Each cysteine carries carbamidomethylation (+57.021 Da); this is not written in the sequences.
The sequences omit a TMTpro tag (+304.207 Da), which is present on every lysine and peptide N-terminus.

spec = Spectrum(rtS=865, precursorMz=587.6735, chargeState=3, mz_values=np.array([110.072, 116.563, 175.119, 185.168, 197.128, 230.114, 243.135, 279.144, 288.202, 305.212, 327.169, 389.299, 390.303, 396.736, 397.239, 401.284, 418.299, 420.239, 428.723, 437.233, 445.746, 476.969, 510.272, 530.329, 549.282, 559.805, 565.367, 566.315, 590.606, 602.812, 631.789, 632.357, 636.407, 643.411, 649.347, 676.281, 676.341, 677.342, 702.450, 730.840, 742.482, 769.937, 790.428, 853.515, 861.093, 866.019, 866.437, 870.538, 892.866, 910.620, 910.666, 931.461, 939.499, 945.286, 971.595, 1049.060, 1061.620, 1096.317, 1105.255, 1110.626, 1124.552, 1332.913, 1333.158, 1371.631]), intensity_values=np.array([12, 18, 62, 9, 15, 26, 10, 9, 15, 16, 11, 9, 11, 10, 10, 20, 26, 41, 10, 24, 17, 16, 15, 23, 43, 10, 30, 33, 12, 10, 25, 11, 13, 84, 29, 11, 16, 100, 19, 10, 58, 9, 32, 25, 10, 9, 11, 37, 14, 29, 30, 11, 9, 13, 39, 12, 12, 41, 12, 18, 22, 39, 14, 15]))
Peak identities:
b3 677.342
y5 643.411
y1 175.119
y6 742.482
b2 549.282
b1 420.239
y8 971.595
y7 870.538
b4 790.428
a3 649.347
int. TQ 230.114
y7-NH3 853.515
y4 530.329
y3 401.284
whole tag 305.212
y2 288.202
int. LE 243.135
ID: DEQITQVLELLR (99%)
PTMs: only the fixed ones
Formula: C71[13C]7H134N18[15N]2O25
Precursor mass error: -1.0 ppm
Matched intensity: 47%
Backbone bonds with an ion: 11 of 11
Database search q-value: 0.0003
Protein: GTPase IMAP family member 8 (GIMAP8, Q8ND71)
Species: Homo sapiens
Order not shown by the fragments: none

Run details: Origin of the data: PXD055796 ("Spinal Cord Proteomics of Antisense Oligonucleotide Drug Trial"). The sample derives from Homo sapiens. Sample details: run type: fraction series; material: spinal cord tissue; extract: high-pH reversed-phase peptide fraction; fraction: 87. Cleavage enzyme: trypsin. The instrument in this experiment was Orbitrap Astral; ions were fragmented by HCD.